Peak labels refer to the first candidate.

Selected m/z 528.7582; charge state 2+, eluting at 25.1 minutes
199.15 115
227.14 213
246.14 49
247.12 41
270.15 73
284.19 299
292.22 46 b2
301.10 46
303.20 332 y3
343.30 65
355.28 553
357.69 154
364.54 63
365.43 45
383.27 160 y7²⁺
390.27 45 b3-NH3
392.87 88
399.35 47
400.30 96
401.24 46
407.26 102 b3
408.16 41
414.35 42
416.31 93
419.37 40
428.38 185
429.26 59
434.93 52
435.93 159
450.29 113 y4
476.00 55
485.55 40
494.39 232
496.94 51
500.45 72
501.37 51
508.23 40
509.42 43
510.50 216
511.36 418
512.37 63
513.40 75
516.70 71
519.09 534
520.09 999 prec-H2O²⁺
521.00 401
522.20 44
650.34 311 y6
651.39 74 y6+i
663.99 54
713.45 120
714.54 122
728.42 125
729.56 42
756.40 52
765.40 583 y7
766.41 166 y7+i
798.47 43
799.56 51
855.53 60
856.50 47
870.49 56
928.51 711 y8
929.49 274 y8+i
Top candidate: KYDEAFAGR
Probability: 99%
Modified residues: none
Calculated mass: 1055.5036 Da
Precursor mass error: -1.7 ppm
Share of listed intensity explained: 40%
From protein: ABC-type multidrug transport system, ATPase and permease component (SAMN02745229_02906, A0A1M6A7J6)
Location: 240-248
Species: Butyrivibrio fibrisolvens
Observed mass: 1055.502 Da

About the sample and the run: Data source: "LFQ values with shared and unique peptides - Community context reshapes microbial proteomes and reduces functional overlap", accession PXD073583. Conditions of this sample: medium: YCFA medium. The protease used was trypsin. The spectra were recorded with CID fragmentation. Fragment tolerance: 0.5 m/z.